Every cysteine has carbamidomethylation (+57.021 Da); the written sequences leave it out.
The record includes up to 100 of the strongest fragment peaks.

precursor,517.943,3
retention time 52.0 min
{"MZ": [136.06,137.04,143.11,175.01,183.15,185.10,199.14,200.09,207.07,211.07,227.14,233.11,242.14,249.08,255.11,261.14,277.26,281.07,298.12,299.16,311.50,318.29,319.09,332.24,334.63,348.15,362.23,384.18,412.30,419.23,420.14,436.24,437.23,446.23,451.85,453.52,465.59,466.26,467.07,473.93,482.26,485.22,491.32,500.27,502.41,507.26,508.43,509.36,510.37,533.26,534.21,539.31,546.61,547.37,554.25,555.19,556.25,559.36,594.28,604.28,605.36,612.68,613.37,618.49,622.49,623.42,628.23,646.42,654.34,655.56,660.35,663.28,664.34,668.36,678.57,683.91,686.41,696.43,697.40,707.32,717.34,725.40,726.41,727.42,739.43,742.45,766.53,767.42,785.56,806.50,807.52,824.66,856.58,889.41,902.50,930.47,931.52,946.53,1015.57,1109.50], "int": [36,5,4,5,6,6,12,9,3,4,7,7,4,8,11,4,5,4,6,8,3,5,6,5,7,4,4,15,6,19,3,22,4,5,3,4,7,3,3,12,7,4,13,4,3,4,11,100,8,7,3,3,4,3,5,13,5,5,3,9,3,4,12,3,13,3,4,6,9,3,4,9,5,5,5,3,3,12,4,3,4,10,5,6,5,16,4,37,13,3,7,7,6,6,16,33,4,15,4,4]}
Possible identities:
1. GR(+10)PDPYAYIPLNR(+10) (high)
PTMs: a heavy SILAC label on R2 and a heavy SILAC label on R13
Elemental formula: C58[13C]12H106N12[15N]8O19
Matched intensity: 48%
Bonds covered: 9 of 12
Measured neutral mass: 1550.807 Da
Order not fixed by the main ion series: G1-D4
Identified fragments: 136.06 -> imm Y | 185.10 -> y1 | 255.11 -> y4++ | 299.16 -> y2 | 384.18 -> b7++ | 412.30 -> y3 | 419.23 -> b4-NH3 | 420.14 -> b4-NH3 isotope | 436.24 -> b4 | 437.23 -> b4 isotope | 491.32 -> y4-H2O | 509.36 -> y4 | 533.26 -> b5 | 534.21 -> b5 isotope | 622.49 -> y5 | 623.42 -> y5 isotope | 696.43 -> b6 | 697.40 -> b6 isotope | 767.42 -> b7 | 785.56 -> y6 | 856.58 -> y7 | 902.50 -> a8 | 930.47 -> b8 | 931.52 -> b8 isotope

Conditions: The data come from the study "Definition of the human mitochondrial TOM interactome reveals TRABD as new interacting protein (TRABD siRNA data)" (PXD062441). This sample is of Homo sapiens origin. Conditions of this sample: strain: HEK293 Flp-In T-REx; material: whole cell lysate; medium: SILAC DMEM high glucose with 10% dialyzed FBS; time: 72 h after siRNA transfection; silac mix: TRABD siRNA versus non-targeting siRNA. Proteolytic enzyme: trypsin. How were the spectra acquired? On Orbitrap Ascend, using HCD. Fragments were measured at unit resolution, so match them within 0.5 m/z.